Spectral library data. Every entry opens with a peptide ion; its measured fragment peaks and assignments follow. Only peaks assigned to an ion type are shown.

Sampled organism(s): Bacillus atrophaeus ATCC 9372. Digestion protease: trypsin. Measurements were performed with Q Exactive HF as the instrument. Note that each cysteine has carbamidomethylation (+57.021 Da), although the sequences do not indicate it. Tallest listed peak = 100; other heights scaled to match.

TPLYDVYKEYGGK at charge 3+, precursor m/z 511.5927
129.102 100 y1-18
130.086 12 y1-17
136.075 90 imm(Y)
147.113 15 y1
171.112 48 a2
183.149 66 int PL-28
199.107 23 b2
204.134 8 y2
211.144 38 int PL
249.159 36 int LY-28
261.156 20 y3
277.154 11 int LY
279.096 18 int YD
292.164 10 int YK
378.166 9 int YDV
392.180 26 int LYD
422.713 14 y7(2+)
424.218 38 y4
472.248 32 y8(2+)
477.909 89 y12(3+)
489.234 32 int PLYD
529.760 30 y9(2+)
535.248 17 y5-18
553.260 51 y5
588.300 10 int PLYDV
590.281 11 b5
611.291 89 y10(2+)
667.834 71 y11(2+)
681.356 42 y6
716.358 27 y12(2+)
844.419 52 y7
943.488 28 y8
1058.518 48 y9
1221.572 27 y10
Match confidence: 0.99

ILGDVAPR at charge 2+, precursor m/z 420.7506
70.066 6 imm(P)
72.081 4 imm(V)
86.097 100 imm(L/I)
171.112 2 int LG
175.118 4 y1
199.180 39 a2
227.175 9 b2
255.145 7 y2-17
272.123 2 int GDV
272.171 3 y2
286.137 1 int LGD
343.207 4 y3
442.276 24 y4
557.305 3 y5
614.324 34 y6
727.415 4 y7
Match confidence: 0.99

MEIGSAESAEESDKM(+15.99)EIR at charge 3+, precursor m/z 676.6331
175.119 45 y1
233.096 80 a2
261.089 100 b2
288.203 26 y2
655.795 33 y11(2+)
795.870 35 y15-64(2+)
799.359 34 y14(2+)
827.857 83 y15(2+)
884.412 53 y16(2+)
894.438 22 y7
1023.480 21 y8
1152.516 23 y9
Match confidence: 0.99

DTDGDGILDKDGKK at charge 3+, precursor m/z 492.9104
129.102 100 y1-18
130.086 23 y1-17
147.112 28 y1
189.087 50 a2
199.071 12 b2-18
217.079 18 b2
402.235 12 y7(2+)
487.291 10 y9(2+)
487.789 10 y9(2+) iso1
544.800 15 y10(2+)
564.305 14 y11-18(2+)
573.311 29 y11(2+)
575.357 13 y5
621.816 13 y12-18(2+)
630.823 50 y12(2+)
690.371 26 y6
803.460 31 y7
Match confidence: 0.99

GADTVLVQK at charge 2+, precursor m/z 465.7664
72.081 39 imm(V)
84.045 20 imm(Q-17)
84.081 100 imm(K-17)
86.097 100 imm(L/I)
101.071 84 a2
129.066 60 b2
129.102 85 y1-18
130.086 19 y1-17
147.113 31 y1
244.092 15 b3
258.142 21 y2-17
275.168 19 y2
327.127 18 b4-18
374.237 25 y3
487.323 35 y4
586.388 18 y5
802.453 16 y7
Match confidence: 0.99

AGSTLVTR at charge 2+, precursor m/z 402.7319
60.045 20 imm(S)
72.081 83 imm(V)
74.061 24 imm(T)
86.097 100 imm(L/I)
101.071 18 a2
129.066 38 b2
175.119 34 y1
244.663 14 y4(2+)
276.167 27 y2
329.697 15 y6-18(2+)
375.234 89 y3
488.319 72 y4
589.364 26 y5
Match confidence: 0.99